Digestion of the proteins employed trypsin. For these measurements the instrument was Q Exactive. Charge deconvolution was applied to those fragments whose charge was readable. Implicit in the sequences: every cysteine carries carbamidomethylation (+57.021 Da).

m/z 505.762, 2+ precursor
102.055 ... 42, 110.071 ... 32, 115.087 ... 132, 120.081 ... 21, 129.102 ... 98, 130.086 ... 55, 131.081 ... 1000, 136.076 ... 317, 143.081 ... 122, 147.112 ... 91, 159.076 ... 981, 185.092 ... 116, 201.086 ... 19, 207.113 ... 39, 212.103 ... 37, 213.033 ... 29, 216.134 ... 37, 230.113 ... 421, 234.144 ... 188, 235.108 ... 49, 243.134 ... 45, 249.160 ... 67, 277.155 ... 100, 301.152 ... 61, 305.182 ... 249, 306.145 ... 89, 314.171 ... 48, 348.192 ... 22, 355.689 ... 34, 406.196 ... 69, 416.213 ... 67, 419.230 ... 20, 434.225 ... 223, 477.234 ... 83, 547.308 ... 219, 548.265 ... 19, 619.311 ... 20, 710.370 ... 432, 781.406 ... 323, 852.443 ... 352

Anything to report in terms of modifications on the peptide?
No, nothing to report.

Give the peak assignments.
147.112 y1, 234.144 y2, 305.182 y3, 434.225 y4, 547.308 y5, 710.370 y6, 355.689 y6²⁺, 781.406 y7, 852.443 y8, 159.076 b2, 230.113 b3, 301.152 b4, 129.102 y1-H2O, 130.086 y1-NH3, 216.134 y2-H2O, 416.213 y4-H2O, 212.103 b3-H2O, 131.081 a2, 115.087 int AA-CO, 143.081 int AA, 201.086 int EA, 207.113 int AY-CO, 235.108 int AY, 243.134 int LE, 249.160 int YL-CO, 277.155 int YL, 306.145 int AAY, 314.171 int LEA, 348.192 int AYL, 406.196 int YLE, 419.230 int AAYL, 477.234 int AYLE, 102.055 immonium E, 136.076 immonium Y

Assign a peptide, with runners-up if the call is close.
SAAAYLEASK (near certain, 99%)

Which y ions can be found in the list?
y1, y2, y3, y4, y5, y6, y7 and y8.